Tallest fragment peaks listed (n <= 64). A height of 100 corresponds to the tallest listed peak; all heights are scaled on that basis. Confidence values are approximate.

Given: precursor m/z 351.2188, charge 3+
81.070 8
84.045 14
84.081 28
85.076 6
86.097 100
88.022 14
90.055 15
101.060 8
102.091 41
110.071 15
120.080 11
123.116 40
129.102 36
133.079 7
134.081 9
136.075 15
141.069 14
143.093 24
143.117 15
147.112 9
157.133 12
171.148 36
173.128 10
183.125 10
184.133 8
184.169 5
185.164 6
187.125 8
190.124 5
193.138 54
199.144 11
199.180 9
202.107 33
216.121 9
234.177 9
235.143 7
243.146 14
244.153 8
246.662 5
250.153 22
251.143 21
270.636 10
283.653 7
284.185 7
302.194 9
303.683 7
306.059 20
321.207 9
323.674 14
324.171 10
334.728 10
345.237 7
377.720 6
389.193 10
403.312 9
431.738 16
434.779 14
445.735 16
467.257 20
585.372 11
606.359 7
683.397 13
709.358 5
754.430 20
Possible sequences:
- VVVAWRPPK (fairly high)
Modified residues: none | Chemical formula: C51H82N14O10 | Cleavages seen: 4 of 8 | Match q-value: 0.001 | Taxon: Homo sapiens
Ions assigned: y1-H2O = 129.102; a2 = 171.148; immonium K-NH3 = 84.081; y6 = 754.430; y5 = 683.397; b2 = 199.144; y1 = 147.112; y6++ = 377.720

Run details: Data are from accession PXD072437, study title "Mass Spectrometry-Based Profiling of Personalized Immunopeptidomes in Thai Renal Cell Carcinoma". The sample was prepared from Homo sapiens. Conditions of this sample: material: kidney tumour tissue; clinical group: renal cell carcinoma; extract: HLA class I immunopeptides (W6/32 immunoprecipitation); fraction: 2. Data were acquired on peptides that had not been treated with a protease. Spectrometer: Q Exactive HF.